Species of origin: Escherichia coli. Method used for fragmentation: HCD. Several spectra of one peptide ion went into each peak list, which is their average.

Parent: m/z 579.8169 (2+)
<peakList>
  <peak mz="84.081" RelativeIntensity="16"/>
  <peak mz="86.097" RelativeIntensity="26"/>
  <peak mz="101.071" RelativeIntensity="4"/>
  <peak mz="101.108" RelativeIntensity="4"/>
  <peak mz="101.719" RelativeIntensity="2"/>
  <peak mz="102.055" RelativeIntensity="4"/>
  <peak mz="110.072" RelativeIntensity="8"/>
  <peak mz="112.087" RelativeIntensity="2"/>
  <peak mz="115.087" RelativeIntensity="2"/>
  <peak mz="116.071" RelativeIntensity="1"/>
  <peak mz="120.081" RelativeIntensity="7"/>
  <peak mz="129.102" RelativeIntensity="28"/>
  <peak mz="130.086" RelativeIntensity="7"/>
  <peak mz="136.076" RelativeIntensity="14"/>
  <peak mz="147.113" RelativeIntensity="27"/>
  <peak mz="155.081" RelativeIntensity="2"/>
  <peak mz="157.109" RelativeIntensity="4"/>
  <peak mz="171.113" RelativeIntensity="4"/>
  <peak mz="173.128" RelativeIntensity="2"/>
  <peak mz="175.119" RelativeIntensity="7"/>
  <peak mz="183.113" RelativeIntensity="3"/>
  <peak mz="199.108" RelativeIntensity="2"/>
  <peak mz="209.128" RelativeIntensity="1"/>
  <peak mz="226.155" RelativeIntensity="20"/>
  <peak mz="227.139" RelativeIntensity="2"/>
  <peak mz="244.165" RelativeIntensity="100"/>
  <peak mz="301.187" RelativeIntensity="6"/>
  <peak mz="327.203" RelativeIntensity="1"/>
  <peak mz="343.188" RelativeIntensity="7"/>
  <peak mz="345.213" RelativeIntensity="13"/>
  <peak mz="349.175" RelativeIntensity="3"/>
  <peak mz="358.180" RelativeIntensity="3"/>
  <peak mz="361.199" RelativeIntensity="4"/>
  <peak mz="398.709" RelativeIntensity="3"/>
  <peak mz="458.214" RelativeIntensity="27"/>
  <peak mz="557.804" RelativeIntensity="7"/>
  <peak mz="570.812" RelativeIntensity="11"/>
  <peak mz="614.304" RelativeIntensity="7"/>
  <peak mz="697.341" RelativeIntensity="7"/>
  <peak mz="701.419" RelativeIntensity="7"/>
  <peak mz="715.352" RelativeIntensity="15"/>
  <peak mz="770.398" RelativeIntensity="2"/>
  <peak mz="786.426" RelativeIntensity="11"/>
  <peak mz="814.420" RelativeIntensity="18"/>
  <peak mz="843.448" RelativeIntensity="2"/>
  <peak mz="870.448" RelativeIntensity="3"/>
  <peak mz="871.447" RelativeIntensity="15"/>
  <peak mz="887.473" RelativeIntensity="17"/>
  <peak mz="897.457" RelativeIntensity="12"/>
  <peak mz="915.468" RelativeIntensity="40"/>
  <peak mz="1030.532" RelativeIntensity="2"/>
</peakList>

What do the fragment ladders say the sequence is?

The neutral mass is 1157.619 Da for the 2+ precursor at m/z 579.8169.

In the y series, reading runs from the C-terminus and begins at water plus a proton (19.018):
y1 147.113: +128.095 = K
y2 244.165: +97.052 = P
y3 345.213: +101.048 = T
y(n) 701.419: +356.206 = an unassigned stretch
Spacing between the final y ion and MH+: 457.21 = an unassigned stretch

The b ions, taken from the N-terminus, build up from a proton (1.007):
b2 343.188: +342.181 = perhaps R + W (order unknown)
b3 458.214: +115.026 = possibly D
b(n) 614.304: +156.090 = perhaps R, or G + V (order unknown)
b(n) 715.352: +101.048 = T
b(n) 814.420: +99.068 = V
b(n) 915.468: +101.048 = T
Delta mass, final b ion to full peptide (MH+ minus water): 225.15 = perhaps K + P (order unknown)

The steps fix [342.181][115.026][156.090]TVTPK, where a mass stands for residues that they leave open.

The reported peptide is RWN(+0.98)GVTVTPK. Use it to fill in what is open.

342.181: RW, 342.180 by calculation
115.026: N(+0.98), 115.027 by calculation
156.090: GV, 156.090 by calculation
Total: 1157.619 Da calculated, 1157.619 Da from the precursor.

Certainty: almost certain, 99%
Peak labels:
84.081,immonium K-NH3
101.108,immonium K
112.087,immonium R-NH3
129.102,y1-H2O
130.086,y1-NH3
147.113,y1
171.113,int(TP-CO)
199.108,int(TP)
226.155,y2-H2O
227.139,y2-NH3
244.165,y2
327.203,y3-H2O
343.188,b2
345.213,y3
349.175,b6-H2O++
358.180,b6++
398.709,b7-H2O++
458.214,b3
570.812,precursor-H2O++
614.304,b5
697.341,b6-H2O
701.419,y7
715.352,b6
786.426,a7
814.420,b7
887.473,a8
897.457,b8-H2O
915.468,b8